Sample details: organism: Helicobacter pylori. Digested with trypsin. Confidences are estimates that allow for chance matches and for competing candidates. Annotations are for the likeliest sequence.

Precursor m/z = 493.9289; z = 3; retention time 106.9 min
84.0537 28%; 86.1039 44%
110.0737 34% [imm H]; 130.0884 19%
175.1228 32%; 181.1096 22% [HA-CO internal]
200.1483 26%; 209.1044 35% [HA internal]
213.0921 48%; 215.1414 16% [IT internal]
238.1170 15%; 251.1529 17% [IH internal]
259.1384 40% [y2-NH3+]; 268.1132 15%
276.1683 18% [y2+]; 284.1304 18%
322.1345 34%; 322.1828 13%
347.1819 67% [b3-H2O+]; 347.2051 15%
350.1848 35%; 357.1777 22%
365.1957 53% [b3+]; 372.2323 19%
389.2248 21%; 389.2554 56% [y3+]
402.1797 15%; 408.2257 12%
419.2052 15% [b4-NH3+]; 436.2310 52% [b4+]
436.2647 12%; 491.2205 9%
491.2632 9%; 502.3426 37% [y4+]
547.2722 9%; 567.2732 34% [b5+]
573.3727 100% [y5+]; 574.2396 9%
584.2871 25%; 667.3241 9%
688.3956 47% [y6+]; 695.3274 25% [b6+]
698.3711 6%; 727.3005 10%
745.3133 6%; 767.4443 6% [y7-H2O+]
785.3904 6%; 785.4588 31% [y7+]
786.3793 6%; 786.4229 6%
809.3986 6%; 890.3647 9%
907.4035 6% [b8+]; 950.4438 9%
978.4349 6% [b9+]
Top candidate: NIHAMQPDAIITR
Confidence: 99%
Other candidates: none in contention
Molecular formula: C63H106N20O19S | Theoretical neutral mass: 1478.7664 Da | Precursor mass error: -1.0 ppm | Taxon: Helicobacter pylori | Measured neutral mass: 1478.765 Da